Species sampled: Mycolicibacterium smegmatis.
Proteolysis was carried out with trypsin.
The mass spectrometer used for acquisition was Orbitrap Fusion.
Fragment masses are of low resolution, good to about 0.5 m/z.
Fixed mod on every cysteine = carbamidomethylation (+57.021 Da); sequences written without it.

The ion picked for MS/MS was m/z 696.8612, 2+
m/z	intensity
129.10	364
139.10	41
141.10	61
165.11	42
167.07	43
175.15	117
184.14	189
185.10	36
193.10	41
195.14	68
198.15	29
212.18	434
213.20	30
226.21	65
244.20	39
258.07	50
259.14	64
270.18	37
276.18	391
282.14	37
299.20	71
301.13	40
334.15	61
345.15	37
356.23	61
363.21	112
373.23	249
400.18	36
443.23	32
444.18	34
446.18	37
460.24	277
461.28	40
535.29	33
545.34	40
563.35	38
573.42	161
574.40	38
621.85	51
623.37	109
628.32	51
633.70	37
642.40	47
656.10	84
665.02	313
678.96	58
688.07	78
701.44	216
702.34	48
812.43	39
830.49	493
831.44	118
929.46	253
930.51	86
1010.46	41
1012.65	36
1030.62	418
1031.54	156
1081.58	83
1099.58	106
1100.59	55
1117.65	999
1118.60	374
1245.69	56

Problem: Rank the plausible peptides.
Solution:
#1 M[Oxidation]KSTVEQLSPTR, 99%

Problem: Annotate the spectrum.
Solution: y1 at 175.15 | y2 or b2 at 276.18 | b3-H2O at 345.15 | y3-NH3 at 356.23 | b3 at 363.21 | y3 at 373.23 | y4-NH3 at 443.23 | b4-H2O at 446.18 | y4 at 460.24 | y4 iso1 at 461.28 | a5 at 535.29 | b5-H2O at 545.34 | b5 at 563.35 | y5 at 573.42 | y5 iso1 at 574.40 | y11++ at 623.37 | p-H2O++ at 688.07 | y6 at 701.44 | y6 iso1 at 702.34 | y7-H2O at 812.43 | y7 at 830.49 | y7 iso1 at 831.44 | y8 at 929.46 | y8 iso1 at 930.51 | y9-H2O at 1012.65 | y9 at 1030.62 | y9 iso1 at 1031.54 | b10-H2O or y10-H2O at 1099.58 | y10 at 1117.65 | y10 iso1 at 1118.60 | y11 at 1245.69

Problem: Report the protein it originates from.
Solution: Trigger factor (tig, A0R199), residues 1 to 12.

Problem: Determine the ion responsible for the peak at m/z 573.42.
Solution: The peak at m/z 573.42 is assigned to y5, which represents the last 5 residues (LSPTR), charge 1+.